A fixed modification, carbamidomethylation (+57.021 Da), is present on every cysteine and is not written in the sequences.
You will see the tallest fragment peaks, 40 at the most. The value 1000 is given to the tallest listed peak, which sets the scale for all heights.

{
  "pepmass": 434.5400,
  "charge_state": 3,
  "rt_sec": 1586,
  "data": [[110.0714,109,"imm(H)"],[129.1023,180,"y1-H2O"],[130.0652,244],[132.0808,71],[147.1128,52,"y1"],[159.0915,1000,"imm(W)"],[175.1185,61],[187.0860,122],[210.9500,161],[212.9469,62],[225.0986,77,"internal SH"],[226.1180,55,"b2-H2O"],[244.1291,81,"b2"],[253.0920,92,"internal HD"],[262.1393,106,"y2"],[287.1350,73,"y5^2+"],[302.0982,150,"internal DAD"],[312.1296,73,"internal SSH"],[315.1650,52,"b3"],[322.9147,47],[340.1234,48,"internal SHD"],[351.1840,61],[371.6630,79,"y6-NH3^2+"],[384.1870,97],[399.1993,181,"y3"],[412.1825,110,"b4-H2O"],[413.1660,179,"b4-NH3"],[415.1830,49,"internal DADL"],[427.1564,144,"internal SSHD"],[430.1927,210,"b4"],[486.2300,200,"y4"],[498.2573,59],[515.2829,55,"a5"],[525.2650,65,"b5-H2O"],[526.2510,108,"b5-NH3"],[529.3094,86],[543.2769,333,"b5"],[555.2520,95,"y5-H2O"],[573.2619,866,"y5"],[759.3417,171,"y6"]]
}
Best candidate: KDADLWSSHDK 90%
Matched intensity: 82%
Bonds covered: 9 of 10
Precursor neutral mass: 1300.598 Da
Stretches of unproven order: K1-D2

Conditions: Source species: Homo sapiens. The method of fragmentation was HCD.